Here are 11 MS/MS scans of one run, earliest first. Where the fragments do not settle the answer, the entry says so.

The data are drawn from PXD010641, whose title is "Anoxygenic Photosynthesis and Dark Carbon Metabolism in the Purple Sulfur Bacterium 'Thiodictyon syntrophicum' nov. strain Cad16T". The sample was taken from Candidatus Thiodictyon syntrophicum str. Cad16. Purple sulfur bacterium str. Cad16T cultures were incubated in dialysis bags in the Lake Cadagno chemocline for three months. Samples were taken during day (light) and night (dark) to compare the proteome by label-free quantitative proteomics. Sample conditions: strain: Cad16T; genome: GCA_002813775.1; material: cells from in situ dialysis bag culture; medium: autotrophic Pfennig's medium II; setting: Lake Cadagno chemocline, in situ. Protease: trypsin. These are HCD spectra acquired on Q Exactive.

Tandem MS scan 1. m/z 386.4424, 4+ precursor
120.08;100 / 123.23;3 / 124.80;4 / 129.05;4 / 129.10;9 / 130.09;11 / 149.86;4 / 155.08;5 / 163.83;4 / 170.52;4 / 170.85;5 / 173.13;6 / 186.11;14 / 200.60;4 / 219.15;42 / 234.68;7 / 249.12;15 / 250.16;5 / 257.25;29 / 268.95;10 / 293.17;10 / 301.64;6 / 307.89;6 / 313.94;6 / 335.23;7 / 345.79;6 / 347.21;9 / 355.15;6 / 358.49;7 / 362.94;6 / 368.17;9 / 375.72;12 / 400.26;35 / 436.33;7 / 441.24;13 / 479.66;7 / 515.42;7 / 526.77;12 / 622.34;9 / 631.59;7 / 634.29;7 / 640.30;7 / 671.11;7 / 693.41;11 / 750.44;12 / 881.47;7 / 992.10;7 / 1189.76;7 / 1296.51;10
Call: VFEDGNMGHRPGVK - 0.90
Protein: Glutamine synthetase (THSYN_00045, A0A2K8U1V3)
Location: 162-175
Measured neutral mass: 1541.740 Da
Peaks accounted for: 120.08 is Imm-F | 219.15 is a2 | 400.26 is y4 | 441.24 is y8++ | 750.44 is y7 | 526.77 is y10++ | 375.72 is y7++ | 130.09 is y1-NH3 | 693.41 is y6 | 347.21 is y6++ | 129.10 is y1-H2O | 881.47 is y8 | 155.08 is int PG

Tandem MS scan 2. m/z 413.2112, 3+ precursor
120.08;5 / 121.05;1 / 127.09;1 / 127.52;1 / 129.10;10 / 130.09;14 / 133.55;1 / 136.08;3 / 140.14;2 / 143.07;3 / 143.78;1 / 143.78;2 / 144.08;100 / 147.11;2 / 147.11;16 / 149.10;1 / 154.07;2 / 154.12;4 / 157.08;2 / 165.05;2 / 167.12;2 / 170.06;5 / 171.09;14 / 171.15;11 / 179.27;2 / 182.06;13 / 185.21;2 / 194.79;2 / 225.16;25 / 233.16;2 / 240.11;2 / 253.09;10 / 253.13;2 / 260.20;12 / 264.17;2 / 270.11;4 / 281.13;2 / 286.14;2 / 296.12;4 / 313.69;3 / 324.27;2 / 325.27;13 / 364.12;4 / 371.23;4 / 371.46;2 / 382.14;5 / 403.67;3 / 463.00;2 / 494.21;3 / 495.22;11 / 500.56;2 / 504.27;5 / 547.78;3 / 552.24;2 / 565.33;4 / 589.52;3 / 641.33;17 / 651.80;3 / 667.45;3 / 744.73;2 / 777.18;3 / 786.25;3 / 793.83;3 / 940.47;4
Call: none found
Measured neutral mass: 1236.612 Da

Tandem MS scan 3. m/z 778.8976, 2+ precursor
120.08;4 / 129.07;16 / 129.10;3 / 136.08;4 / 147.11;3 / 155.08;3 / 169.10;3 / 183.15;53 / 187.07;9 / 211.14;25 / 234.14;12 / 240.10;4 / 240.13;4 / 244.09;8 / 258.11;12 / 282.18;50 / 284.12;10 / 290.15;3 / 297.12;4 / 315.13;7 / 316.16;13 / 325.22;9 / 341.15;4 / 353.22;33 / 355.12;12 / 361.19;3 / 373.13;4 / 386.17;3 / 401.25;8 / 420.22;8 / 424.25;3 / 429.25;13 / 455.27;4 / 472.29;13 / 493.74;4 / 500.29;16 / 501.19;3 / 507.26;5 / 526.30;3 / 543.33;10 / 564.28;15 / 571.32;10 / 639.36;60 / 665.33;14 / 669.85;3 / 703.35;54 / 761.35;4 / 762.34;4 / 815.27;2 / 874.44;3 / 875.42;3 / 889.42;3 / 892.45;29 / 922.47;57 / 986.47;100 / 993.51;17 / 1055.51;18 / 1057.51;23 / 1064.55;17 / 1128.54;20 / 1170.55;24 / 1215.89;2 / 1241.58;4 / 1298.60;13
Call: FAPIAAPADPAAM[Oxidation]AAR - 0.90
Protein: Uncharacterized protein (THSYN_26300, A0A2K8UEU5)
Location: 21-36
Measured neutral mass: 1555.781 Da
Peaks accounted for: 986.47 is y10 | 639.36 is y7-CH4SO | 922.47 is y10-CH4SO | 703.35 is y7 | 282.18 is int API | 353.22 is int APIA | 1057.51 is y11 | 1128.54 is y12 | 1064.55 is y12-CH4SO | 993.51 is y11-CH4SO | 500.29 is b5 | 316.16 is b3 | 429.25 is b4 | 472.29 is a5 | 571.32 is b6 | 284.12 is int PAD | 543.33 is a6 | 401.25 is a4 | 120.08 is Imm-F | 240.13 is int AAP | 493.74 is y10++ | 669.85 is y14++ | 889.42 is y9
Probable second peptide in the scan: GAEGADYLNTGSWSK (2+, m/z 778.36): 129.07 is b2 | 147.11 is y1 | 234.14 is y2 | 258.11 is b3 | 315.13 is b4 | 386.17 is b5 | 420.22 is y3 | 501.19 is b6 | 507.26 is y4 | 564.28 is y5 | 665.33 is y6 | 892.45 is y8 | 1055.51 is y9 | 1170.55 is y10 | 1241.58 is y11 | 1298.60 is y12

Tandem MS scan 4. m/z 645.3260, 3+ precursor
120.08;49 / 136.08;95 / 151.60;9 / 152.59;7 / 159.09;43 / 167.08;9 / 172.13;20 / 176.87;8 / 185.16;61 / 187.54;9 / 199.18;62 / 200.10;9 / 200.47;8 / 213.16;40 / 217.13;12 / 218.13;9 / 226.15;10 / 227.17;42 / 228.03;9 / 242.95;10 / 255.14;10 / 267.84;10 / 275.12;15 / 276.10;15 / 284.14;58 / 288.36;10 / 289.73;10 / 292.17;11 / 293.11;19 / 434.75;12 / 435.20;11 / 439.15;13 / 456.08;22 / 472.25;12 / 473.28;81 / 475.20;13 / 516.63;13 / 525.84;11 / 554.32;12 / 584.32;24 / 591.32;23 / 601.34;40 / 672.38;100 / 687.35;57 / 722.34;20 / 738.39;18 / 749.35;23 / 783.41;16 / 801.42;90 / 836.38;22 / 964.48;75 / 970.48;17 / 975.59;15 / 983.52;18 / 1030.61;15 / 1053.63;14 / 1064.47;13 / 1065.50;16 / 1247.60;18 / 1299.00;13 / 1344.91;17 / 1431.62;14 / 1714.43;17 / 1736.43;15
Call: LVAQM[Oxidation]QPWYEAQGLQR - 0.90
Protein: Glycosyl hydrolase family 57 (THSYN_28260, A0A2K8UFX4)
Location: 272-287
Measured neutral mass: 1932.956 Da
Peaks accounted for: 672.38 is y6 | 136.08 is Imm-Y | 801.42 is y7 | 473.28 is y4 | 964.48 is y8 | 185.16 is a2 | 284.14 is int PW | 687.35 is b6 | 159.09 is Imm-W | 601.34 is y5 | 213.16 is b2 | 584.32 is y5-NH3 | 293.11 is int YE | 1247.60 is y10 | 970.48 is b8 | 783.41 is y7-H2O | 276.10 is int QM[Oxidation] | 475.20 is int AQM[Oxidation]Q | 200.10 is int AQ

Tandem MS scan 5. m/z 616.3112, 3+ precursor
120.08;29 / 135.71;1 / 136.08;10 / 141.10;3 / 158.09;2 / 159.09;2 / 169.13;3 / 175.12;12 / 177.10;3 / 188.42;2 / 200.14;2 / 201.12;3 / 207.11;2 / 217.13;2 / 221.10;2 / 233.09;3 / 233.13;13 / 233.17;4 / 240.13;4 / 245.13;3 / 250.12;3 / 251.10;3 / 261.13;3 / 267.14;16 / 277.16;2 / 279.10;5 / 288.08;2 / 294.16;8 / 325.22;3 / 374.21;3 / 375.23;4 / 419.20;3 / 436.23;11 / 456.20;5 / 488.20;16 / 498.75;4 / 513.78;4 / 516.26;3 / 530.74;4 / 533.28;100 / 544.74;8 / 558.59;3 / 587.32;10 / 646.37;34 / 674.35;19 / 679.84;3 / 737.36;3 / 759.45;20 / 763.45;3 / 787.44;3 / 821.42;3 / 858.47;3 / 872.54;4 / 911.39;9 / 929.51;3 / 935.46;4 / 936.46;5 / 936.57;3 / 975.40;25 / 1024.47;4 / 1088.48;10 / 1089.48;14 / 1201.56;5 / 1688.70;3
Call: M[Oxidation]LIDHM[Oxidation]SDILLPFNR - 0.99
Protein: UDP-N-acetylglucosamine 2-epimerase (Non-hydrolyzing) (THSYN_28790, A0A2K8UG42)
Location: 133-147
Measured neutral mass: 1845.912 Da
Peaks accounted for: 533.28 is y4 | 646.37 is y5 | 120.08 is Imm-F | 975.40 is b8 | 759.45 is y6 | 488.20 is b8++ | 267.14 is y4++ | 1089.48 is b9 isotope | 233.13 is a2 | 175.12 is y1 | 436.23 is y3 | 1088.48 is b9 | 911.39 is b8-CH4SO | 544.74 is b9++ | 1201.56 is b10 | 1024.47 is b9-CH4SO | 872.54 is y7 | 245.13 is int PF | 261.13 is b2 | 419.20 is y3-NH3 | 516.26 is y4-NH3 | 737.36 is y12++ | 679.84 is y11++ | 374.21 is b3 | 217.13 is int PF-CO | 158.09 is y1-NH3
Probable second peptide in the scan: VGAVHSIVFGGFSPDSLR (3+, m/z 615.66): 375.23 is y3 | 587.32 is y5 | 674.35 is y6 | 763.45 is b8 | 821.42 is y7 | 935.46 is y9

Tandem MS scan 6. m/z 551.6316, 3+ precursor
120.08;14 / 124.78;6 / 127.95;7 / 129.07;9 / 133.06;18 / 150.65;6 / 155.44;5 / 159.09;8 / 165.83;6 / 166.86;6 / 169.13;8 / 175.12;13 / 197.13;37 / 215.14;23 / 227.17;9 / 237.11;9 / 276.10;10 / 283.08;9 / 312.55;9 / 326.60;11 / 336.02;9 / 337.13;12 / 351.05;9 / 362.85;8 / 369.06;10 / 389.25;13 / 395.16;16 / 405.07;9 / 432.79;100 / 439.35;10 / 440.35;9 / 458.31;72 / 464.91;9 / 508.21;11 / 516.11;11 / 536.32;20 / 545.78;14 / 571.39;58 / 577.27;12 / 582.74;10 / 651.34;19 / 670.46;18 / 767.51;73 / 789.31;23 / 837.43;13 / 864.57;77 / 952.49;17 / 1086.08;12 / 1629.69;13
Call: AGDAQAM[Oxidation]GAPPVLGLLR - 0.90
Protein: Rap1a immunity protein domain-containing protein (THSYN_23535, A0A2K8UDI5)
Location: 107-123
Measured neutral mass: 1651.873 Da
Peaks accounted for: 432.79 is y8++ | 864.57 is y8 | 767.51 is y7 | 458.31 is y4 | 571.39 is y5 | 197.13 is int PV | 789.31 is b9 | 670.46 is y6 | 175.12 is y1 | 276.10 is int AM[Oxidation]G | 129.07 is b2 | 169.13 is int PV-CO

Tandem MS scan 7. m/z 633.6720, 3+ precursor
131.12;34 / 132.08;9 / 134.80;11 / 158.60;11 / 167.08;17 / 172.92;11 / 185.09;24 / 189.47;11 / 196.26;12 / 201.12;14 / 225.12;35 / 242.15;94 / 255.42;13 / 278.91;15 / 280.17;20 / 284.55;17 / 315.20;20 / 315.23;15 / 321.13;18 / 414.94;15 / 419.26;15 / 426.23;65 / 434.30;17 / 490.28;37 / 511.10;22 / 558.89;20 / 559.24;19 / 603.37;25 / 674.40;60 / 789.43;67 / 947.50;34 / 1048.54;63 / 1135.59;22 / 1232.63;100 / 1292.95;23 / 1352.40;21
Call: LQPSLQPSTSADALLAMR - 0.99
Protein: Dihydroorotate dehydrogenase (THSYN_04345, A0A2K8U3V3)
Location: 213-230
Measured neutral mass: 1897.994 Da
Peaks accounted for: 1232.63 is y12 | 242.15 is b2 | 789.43 is y7 | 426.23 is b4 | 1048.54 is y10 | 674.40 is y6 | 490.28 is y4 | 225.12 is b2-NH3 | 947.50 is y9 | 603.37 is y5 | 185.09 is int PS | 1135.59 is y11 | 559.24 is int PSTSAD | 167.08 is int PS-H2O | 201.12 is int SL

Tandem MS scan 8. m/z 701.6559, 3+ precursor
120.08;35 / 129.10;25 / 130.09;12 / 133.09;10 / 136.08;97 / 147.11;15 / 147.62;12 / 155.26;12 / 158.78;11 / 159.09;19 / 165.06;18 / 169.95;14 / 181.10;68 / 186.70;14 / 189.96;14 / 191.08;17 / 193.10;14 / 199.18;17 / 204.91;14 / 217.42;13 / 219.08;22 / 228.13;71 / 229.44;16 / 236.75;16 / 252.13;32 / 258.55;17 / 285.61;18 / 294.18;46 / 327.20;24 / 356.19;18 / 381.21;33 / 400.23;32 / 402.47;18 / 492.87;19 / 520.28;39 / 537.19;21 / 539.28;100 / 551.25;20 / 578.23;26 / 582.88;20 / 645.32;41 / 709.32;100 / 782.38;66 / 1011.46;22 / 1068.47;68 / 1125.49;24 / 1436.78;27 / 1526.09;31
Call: M[Oxidation]AETFLPTAGGGGDGWSAFSK - 0.90
Protein: Poly(3-hydroxyalkanoate) polymerase subunit PhaE (THSYN_06905, A0A2K8UGH2)
Location: 66-86
Measured neutral mass: 2101.946 Da
Peaks accounted for: 709.32 is b6 | 539.28 is y5 | 1068.47 is y11 | 782.38 is y7 | 645.32 is b6-CH4SO | 120.08 is Imm-F | 381.21 is y3 | 578.23 is b5-H2O | 129.10 is y1-H2O | 1125.49 is y12 | 1011.46 is y10 | 219.08 is b2 | 159.09 is Imm-W | 191.08 is a2 | 147.11 is y1 | 130.09 is y1-NH3

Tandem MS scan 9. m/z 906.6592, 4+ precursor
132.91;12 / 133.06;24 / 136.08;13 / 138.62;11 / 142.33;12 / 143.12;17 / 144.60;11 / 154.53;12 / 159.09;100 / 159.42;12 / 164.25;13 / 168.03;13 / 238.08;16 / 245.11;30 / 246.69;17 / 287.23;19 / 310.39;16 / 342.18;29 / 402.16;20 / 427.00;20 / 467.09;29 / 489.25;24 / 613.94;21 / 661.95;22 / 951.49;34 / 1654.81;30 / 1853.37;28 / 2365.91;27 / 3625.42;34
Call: none found
Measured neutral mass: 3622.608 Da

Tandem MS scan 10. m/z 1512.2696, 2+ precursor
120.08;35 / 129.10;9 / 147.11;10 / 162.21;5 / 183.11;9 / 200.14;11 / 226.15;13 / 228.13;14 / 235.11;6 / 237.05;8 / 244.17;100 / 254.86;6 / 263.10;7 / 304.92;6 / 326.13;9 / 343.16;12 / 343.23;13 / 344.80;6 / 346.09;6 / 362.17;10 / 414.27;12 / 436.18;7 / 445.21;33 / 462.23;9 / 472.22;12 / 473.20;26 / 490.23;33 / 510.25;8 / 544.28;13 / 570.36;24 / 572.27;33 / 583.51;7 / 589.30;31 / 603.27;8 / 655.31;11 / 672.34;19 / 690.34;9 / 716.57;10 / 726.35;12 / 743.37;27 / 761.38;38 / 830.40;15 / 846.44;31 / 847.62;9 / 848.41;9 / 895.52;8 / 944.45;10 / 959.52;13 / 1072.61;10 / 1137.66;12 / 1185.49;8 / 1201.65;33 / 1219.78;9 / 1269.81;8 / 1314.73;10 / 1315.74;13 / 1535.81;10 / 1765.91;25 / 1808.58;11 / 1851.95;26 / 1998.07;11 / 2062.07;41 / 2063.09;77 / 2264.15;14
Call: QVDFVTASNPLSTEGYIEIIEM[Oxidation]GVAVPK - 0.99
Protein: Uncharacterized protein (THSYN_28855, A0A2K8UG91)
Location: 131-158
Measured neutral mass: 3022.525 Da
Peaks accounted for: 244.17 is y2 | 2063.09 is y19 isotope | 2062.07 is y19 | 761.38 is b7 | 120.08 is Imm-F | 490.23 is b4 | 1201.65 is y11 | 572.27 is b5-NH3 | 589.30 is b5 | 846.44 is y8 | 743.37 is b7-H2O | 473.20 is b4-NH3 | 1851.95 is y17 | 570.36 is y6 | 672.34 is b6-H2O | 830.40 is b8-H2O | 228.13 is b2 | 959.52 is y9 | 226.15 is y2-H2O | 343.23 is y3 | 1315.74 is y12 isotope | 414.27 is y4 | 472.22 is b4-H2O | 343.16 is b3 | 1998.07 is y19-CH4SO | 200.14 is a2 | 944.45 is b9-H2O | 147.11 is y1 | 1314.73 is y12 | 1072.61 is y10 | 362.17 is int VDF | 326.13 is b3-NH3 | 690.34 is b6 | 848.41 is b8 | 462.23 is a4 | 129.10 is y1-H2O | 895.52 is y9-CH4SO | 263.10 is int DF | 235.11 is int DF-CO

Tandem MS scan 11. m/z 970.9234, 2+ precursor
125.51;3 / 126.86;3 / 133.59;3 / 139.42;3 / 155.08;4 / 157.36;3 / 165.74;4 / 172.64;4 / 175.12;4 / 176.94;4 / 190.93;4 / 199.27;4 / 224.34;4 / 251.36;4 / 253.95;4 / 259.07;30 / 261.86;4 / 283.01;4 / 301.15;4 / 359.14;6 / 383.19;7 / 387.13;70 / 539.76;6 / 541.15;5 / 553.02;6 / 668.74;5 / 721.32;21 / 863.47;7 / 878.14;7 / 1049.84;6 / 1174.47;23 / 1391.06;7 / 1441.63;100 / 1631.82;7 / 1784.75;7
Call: [Gln->pyro-Glu]-QM[Oxidation]QIPGLDMDAMMAAYR - 0.90
Protein: Phasin domain-containing protein (THSYN_06765, A0A2K8U534)
Location: 17-33
Measured neutral mass: 1939.832 Da
Peaks accounted for: 1441.63 is y13 | 387.13 is b3 | 259.07 is b2 | 1174.47 is y10 | 721.32 is y13++ | 383.19 is int PGLD | 359.14 is a3 | 175.12 is y1 | 155.08 is int PG